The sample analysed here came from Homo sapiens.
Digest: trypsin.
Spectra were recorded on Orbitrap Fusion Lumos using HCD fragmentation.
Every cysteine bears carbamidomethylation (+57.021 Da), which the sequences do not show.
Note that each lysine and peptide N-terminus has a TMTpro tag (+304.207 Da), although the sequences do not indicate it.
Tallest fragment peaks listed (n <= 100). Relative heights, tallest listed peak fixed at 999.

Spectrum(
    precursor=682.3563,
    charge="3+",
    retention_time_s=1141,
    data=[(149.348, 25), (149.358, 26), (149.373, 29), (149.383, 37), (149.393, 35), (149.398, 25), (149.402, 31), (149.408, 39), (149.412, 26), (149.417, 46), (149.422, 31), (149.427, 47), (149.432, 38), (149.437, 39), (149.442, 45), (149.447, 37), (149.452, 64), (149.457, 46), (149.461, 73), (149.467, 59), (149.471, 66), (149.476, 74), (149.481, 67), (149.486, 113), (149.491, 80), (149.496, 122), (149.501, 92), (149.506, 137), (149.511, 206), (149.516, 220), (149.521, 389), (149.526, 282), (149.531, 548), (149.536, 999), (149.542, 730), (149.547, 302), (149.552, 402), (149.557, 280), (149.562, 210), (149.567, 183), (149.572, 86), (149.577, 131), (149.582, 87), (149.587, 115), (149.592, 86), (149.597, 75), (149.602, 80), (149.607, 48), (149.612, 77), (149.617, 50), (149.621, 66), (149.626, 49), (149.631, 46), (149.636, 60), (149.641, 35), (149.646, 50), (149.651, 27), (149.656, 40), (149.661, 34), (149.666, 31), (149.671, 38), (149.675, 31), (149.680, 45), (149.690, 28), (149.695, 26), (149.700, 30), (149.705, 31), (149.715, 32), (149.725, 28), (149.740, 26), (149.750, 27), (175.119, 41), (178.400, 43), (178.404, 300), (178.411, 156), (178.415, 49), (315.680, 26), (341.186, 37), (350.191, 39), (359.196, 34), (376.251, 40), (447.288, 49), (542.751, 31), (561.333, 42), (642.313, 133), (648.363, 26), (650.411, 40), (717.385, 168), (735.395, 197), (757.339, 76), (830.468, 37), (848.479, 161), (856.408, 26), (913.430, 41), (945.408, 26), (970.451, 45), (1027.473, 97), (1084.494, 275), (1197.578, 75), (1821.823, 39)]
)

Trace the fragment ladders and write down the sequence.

The precursor's neutral mass is 2044.047 Da, given m/z 682.3563 and charge 3+.

y ladder (C-terminus first), start = water + proton (19.018):
y1 175.119: +156.101 = R
y 642.313: +467.194 = a gap, left open
y 757.339: +115.026 = D
y 856.408: +99.069 = V
y 913.430: +57.022 = G
y 970.451: +57.021 = G
y 1027.473: +57.022 = G
y 1084.494: +57.021 = G
y 1197.578: +113.084 = L/I
From the last y ion to the intact peptide (MH+): 847.48 = a gap, left open

From a start of one proton (1.007), the b ions read from the N-terminal end:
b1 376.251: +375.244 = A with the terminal +304.21
b2 447.288: +71.037 = A
b3 561.333: +114.045 = N
b4 648.363: +87.030 = S
b5 735.395: +87.032 = S
b6 848.479: +113.084 = L/I

So far the sequence reads AANSSLLGGGGVD<gap 467.194>R, with masses in place of the unread parts. Each L may be isoleucine.

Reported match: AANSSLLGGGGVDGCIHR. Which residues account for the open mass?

467.194: GC(+57.02)IH, 467.195 by calculation
Total: 2044.044 Da calculated, 2044.047 Da from the precursor.

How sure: confident
Fragment assignments:
m/z 175.119: y_1
m/z 642.313: y_5
m/z 757.339: y_6
m/z 856.408: y_7
m/z 913.430: y_8
m/z 970.451: y_9
m/z 1027.473: y_10
m/z 1084.494: y_11
m/z 542.751: y_11^2
m/z 1197.578: y_12
m/z 376.251: b_1
m/z 447.288: b_2
m/z 561.333: b_3
m/z 648.363: b_4
m/z 735.395: b_5
m/z 848.479: b_6
m/z 717.385: b_5-H2O
m/z 830.468: b_6-H2O